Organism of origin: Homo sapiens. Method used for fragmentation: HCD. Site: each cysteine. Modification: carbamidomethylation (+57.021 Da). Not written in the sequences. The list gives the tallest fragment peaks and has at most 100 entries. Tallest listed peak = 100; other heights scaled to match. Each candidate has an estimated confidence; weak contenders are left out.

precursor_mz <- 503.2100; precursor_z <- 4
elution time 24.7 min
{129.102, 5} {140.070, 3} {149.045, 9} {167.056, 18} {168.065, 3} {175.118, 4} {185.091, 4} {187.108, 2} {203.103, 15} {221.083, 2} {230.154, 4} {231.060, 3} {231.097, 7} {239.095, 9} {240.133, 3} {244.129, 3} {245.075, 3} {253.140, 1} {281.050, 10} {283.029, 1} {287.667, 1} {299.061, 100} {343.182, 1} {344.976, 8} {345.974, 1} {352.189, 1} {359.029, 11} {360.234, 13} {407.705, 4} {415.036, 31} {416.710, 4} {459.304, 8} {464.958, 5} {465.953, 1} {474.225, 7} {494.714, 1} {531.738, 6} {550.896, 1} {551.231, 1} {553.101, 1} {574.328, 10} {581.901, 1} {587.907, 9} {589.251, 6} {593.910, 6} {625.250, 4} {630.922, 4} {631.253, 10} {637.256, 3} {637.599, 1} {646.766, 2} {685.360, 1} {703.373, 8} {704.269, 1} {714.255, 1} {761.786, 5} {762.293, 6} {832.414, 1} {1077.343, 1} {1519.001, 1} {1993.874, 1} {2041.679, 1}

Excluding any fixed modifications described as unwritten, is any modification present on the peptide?
Nope.

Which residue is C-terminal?
R, that is, arginine.

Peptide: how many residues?
17 amino acid residues.

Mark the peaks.
| m/z | ion |
|---|---|
| 175.118 | y1 |
| 360.234 | y3 |
| 459.304 | y4 |
| 230.154 | y4^2+ |
| 574.328 | y5 |
| 287.667 | y5^2+ |
| 703.373 | y6 |
| 352.189 | y6^2+ |
| 832.414 | y7 |
| 416.710 | y7^2+ |
| 474.225 | y8^2+ |
| 531.738 | y9^2+ |
| 589.251 | y10^2+ |
| 646.766 | y11^2+ |
| 704.269 | y12^2+ |
| 761.786 | y13^2+ |
| 550.896 | y14^3+ |
| 593.910 | y15^3+ |
| 231.097 | b2 |
| 685.360 | y6-H2O |
| 343.182 | y6-H2O^2+ |
| 407.705 | y7-H2O^2+ |
| 203.103 | a2 |
| 551.231 | y14^3+ M+1 |
| 762.293 | y13^2+ M+1 |

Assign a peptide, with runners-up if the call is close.
TEEKDDDDDDEEDVGKR, 90%

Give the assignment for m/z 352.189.
At m/z 352.189 the ion is y6^2+, which denotes the last 6 residues (EDVGKR), charge 2+.